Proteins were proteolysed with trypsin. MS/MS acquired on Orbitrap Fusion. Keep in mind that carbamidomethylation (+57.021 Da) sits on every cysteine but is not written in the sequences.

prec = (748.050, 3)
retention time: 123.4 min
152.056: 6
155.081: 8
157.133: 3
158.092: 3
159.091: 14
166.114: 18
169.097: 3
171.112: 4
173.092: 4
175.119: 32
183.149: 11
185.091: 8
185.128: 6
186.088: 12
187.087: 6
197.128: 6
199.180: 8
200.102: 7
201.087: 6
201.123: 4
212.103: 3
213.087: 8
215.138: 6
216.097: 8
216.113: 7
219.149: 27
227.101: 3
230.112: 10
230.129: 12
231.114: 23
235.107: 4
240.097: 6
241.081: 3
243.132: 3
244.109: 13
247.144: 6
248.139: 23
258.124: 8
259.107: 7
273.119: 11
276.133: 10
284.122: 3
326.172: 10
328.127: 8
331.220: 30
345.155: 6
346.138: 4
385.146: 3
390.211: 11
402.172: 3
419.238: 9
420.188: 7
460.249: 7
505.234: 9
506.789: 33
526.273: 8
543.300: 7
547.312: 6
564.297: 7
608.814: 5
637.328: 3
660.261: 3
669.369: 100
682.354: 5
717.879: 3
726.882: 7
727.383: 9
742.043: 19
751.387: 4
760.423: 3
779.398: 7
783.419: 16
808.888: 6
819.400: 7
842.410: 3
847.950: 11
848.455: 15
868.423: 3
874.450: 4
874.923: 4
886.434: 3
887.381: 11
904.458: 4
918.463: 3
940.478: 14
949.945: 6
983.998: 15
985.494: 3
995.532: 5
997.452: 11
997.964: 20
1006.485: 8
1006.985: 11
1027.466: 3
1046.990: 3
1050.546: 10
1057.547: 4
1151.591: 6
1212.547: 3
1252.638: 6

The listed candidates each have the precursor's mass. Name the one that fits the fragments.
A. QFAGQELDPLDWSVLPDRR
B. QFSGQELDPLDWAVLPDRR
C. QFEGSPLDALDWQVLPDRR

Option B. A count of matched b and y ions gives 7 for A, 15 for B and 7 for C.

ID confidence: 0.90
Fragment annotation: y1-NH3 158.092; W immonium 159.091; y2(2+) 166.114; internal-AV 171.112; y1 175.119; internal-DP-CO 185.091; internal-GQ 186.088; internal-DP 213.087; internal-EL-CO 215.138; internal-FS 235.107; internal-EL 243.132; a2 248.139; b2-H2O 258.124; b2-NH3 259.107; internal-SGQ 273.119; b2 276.133; internal-LDP 326.172; y2 331.220; b3-H2O 345.155; b3-NH3 346.138; b4-H2O 402.172; b4 420.188; y8(2+) 506.789; y4-NH3 526.273; y4 543.300; y9(2+) 564.297; b6-NH3 660.261; y11(2+) 669.369; internal-PLDWAV 682.354; y12-H2O(2+) 717.879; y12(2+) 726.882; y12(2+) 13C 727.383; precursor-H2O(3+) 742.043; y13(2+) 783.419; y14(2+) 847.950; y14(2+) 13C 848.455; b8-H2O 887.381; y16(2+) 940.478; y17(2+) 983.998; y8-NH3 995.532; y18(2+) 1057.547; b11-H2O 1212.547